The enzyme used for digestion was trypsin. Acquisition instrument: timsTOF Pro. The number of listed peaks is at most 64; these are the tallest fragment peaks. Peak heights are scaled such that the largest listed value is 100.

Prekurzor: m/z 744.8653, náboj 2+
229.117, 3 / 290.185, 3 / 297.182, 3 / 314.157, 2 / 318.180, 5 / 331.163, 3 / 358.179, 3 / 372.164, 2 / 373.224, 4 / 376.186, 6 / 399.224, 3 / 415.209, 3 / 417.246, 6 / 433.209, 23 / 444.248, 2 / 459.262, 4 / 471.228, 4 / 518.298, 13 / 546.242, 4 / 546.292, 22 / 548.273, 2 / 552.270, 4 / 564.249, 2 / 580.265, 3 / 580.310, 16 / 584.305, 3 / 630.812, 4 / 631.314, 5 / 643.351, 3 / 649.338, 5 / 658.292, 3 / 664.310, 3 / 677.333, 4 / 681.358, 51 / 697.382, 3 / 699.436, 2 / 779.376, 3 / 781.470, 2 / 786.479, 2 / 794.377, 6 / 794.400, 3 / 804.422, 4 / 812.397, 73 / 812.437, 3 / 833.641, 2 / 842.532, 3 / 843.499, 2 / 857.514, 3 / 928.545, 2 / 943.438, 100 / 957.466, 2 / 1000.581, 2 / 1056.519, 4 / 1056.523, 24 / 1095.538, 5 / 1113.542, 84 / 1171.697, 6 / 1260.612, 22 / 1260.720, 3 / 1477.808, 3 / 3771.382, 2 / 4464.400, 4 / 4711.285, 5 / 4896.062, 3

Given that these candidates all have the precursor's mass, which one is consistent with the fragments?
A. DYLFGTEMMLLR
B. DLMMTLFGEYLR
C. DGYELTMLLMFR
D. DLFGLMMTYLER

D
Totals of matched b and y ions: 0 for A, 4 for B, 0 for C and 14 for D.

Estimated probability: 99%
Fragment ions: [(229.12, "b2"), (318.18, "int LFG"), (358.18, "b3-18"), (376.19, "b3"), (417.25, "y3"), (433.21, "b4"), (518.30, "a5"), (546.29, "b5"), (548.27, "y9-18^2"), (580.31, "y4"), (630.81, "y10^2"), (631.31, "y10^2 isotope"), (649.34, "a6"), (677.33, "b6"), (681.36, "y5"), (812.40, "y6"), (943.44, "y7"), (1056.52, "y8"), (1095.54, "y9-18"), (1113.54, "y9"), (1260.61, "y10")]